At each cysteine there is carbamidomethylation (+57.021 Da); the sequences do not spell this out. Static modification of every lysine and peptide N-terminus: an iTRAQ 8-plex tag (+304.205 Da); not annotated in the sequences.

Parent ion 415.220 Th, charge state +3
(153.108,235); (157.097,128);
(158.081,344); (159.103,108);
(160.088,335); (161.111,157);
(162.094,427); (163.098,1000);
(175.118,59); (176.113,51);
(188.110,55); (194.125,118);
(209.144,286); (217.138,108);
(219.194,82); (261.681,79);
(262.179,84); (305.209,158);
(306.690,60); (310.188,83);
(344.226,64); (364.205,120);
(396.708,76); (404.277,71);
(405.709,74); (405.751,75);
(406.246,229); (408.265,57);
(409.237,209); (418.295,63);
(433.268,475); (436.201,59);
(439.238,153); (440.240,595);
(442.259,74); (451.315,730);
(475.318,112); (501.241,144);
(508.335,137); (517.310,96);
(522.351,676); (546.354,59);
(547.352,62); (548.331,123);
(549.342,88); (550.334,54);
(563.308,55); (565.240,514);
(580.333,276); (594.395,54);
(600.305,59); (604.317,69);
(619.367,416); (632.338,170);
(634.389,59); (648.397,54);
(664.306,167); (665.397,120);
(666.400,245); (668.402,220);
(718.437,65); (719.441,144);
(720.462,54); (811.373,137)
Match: QFVEM[Oxidation]NR - firm
Mods: oxidation on M5; Calculated mass: 1242.6334 Da; Intensity explained: 18%; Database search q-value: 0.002; Species: Phaeodactylum tricornutum; Neutral mass: 1242.638 Da
Identified fragments:
(153.108,235) <?>; (157.097,128) <?>;
(158.081,344) <?>; (159.103,108) <?>;
(160.088,335) <?>; (161.111,157) <?>;
(162.094,427) <?>; (163.098,1000) <?>;
(175.118,59) <y1>; (176.113,51) <?>;
(188.110,55) <?>; (194.125,118) <?>;
(209.144,286) <?>; (217.138,108) <?>;
(219.194,82) <?>; (261.681,79) <?>;
(262.179,84) <?>; (305.209,158) <intact tag>;
(306.690,60) <?>; (310.188,83) <?>;
(344.226,64) <?>; (364.205,120) <?>;
(396.708,76) <?>; (404.277,71) <?>;
(405.709,74) <?>; (405.751,75) <?>;
(406.246,229) <?>; (408.265,57) <?>;
(409.237,209) <?>; (418.295,63) <?>;
(433.268,475) <b1>; (436.201,59) <y3>;
(439.238,153) <?>; (440.240,595) <?>;
(442.259,74) <?>; (451.315,730) <?>;
(475.318,112) <?>; (501.241,144) <y4-CH4SO>;
(508.335,137) <?>; (517.310,96) <?>;
(522.351,676) <?>; (546.354,59) <?>;
(547.352,62) <?>; (548.331,123) <?>;
(549.342,88) <?>; (550.334,54) <?>;
(563.308,55) <b2-NH3>; (565.240,514) <y4>;
(580.333,276) <b2>; (594.395,54) <?>;
(600.305,59) <y5-CH4SO>; (604.317,69) <?>;
(619.367,416) <?>; (632.338,170) <?>;
(634.389,59) <?>; (648.397,54) <?>;
(664.306,167) <y5>; (665.397,120) <?>;
(666.400,245) <?>; (668.402,220) <?>;
(718.437,65) <?>; (719.441,144) <?>;
(720.462,54) <?>; (811.373,137) <y6>

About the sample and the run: The biological source of the sample is Phaeodactylum tricornutum. Sample details: material: cells. Protein digestion was performed with trypsin. Mass spectrometer: LTQ Orbitrap Velos.